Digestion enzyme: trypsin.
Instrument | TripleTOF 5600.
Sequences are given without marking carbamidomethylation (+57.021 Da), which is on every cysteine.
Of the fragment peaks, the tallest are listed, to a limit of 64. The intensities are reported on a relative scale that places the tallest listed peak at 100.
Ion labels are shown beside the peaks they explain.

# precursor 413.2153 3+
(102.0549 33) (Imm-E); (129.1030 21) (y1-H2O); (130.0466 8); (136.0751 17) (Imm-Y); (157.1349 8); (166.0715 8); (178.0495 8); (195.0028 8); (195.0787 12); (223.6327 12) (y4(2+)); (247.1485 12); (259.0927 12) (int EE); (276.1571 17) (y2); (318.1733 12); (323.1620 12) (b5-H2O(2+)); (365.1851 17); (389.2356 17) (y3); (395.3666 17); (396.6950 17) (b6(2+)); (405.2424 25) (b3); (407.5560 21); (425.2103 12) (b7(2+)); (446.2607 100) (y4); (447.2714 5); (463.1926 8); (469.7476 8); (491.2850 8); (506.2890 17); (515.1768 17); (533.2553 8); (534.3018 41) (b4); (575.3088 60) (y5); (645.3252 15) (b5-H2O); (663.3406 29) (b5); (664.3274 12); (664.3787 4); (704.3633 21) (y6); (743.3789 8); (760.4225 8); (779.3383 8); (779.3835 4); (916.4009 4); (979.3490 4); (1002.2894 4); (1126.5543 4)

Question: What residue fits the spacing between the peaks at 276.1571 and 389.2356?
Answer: They sit 113.0785 apart, and that matches leucine or isoleucine (L/I) (residue mass 113.0841).

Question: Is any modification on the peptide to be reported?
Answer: No, none.

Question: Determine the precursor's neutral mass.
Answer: Applying (m/z − 1.00728) × 3 yields 1236.624 Da.

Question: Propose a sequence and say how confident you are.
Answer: KIYEEEGLEK
Confidence: 0.99

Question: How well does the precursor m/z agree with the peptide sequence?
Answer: The m/z should be 413.2152 in theory, so the error is +0.2 ppm.